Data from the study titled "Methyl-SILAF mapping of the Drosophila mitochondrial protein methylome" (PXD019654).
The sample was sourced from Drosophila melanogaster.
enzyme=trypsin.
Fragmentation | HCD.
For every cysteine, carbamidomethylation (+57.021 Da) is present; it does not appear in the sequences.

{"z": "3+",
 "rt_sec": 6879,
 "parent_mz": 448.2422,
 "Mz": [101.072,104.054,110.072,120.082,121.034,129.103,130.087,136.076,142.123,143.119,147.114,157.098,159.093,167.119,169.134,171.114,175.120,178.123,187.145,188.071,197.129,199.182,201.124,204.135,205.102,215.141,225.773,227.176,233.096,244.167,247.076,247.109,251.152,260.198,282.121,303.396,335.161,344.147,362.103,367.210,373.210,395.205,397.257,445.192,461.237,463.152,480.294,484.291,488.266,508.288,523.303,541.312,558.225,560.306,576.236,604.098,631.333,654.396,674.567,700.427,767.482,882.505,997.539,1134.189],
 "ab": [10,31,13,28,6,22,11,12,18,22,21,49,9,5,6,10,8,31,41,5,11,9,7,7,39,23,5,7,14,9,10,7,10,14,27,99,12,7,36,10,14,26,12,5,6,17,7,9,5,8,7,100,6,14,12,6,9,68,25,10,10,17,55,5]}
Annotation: y1 +K = 147.114, y2 +L = 260.198, y3 +H = 397.257, y4 +S = 484.291, y5 +G = 541.312, y6 +L = 654.396, y7 +L = 767.482, y8 +D = 882.505, y9 +D = 997.539, b2 +IT = 215.141, b5 +MDD = 576.236, y1-H2O = 129.103, y1-NH3 = 130.087, y5-H2O = 523.303, b2-H2O = 197.129, b5-H2O = 558.225, a2 = 187.145, internal-GSH = 282.121, internal-DDL = 344.147, internal-MDD = 362.103, internal-LGSH = 395.205, internal-TMDD = 463.152, Imm-M = 104.054, Imm-H = 110.072
Suggested sequence: ITMDDLLGSHLK
Probability correct: 99%
Alternatives: none in contention
Molecular formula: C58H99N15O19S | Error: +6.3 ppm | Bonds covered: 10 of 11 | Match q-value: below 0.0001 | Protein match: GH08677p (nmd, Q9VL02) | Neutral mass: 1341.705 Da